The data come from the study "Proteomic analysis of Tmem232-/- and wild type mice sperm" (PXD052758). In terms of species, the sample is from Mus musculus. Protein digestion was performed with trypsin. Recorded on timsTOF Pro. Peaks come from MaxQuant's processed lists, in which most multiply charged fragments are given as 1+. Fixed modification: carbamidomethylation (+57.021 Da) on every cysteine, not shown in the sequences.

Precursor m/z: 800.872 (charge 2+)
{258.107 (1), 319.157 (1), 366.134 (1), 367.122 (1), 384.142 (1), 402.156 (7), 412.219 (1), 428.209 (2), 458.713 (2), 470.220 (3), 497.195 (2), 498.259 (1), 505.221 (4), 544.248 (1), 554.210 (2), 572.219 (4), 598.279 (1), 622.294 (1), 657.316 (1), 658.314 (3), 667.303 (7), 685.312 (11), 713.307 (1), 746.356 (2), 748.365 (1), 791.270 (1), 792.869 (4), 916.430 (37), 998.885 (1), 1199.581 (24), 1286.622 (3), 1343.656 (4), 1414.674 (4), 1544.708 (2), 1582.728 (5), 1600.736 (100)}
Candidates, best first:
#1 GEAGSP(ox)GIP(ox)GP(ox)KGEDGK, leaning, 75%
Explained peaks:
258.107: b3
319.157: y3
384.142: b5-H2O
402.156: b5
412.219: P(ox)GP(ox)K internal
428.209: P(ox)KGE internal
458.713: y9²⁺
497.195: b6-H2O
505.221: y5
554.210: b7-H2O
572.219: b7
598.279: P(ox)GP(ox)KGE internal
657.316: a8
667.303: b8-H2O
685.312: b8
746.356: y7
916.430: y9
1199.581: y12
1286.622: y13
1343.656: y14
1414.674: y15
1600.736: p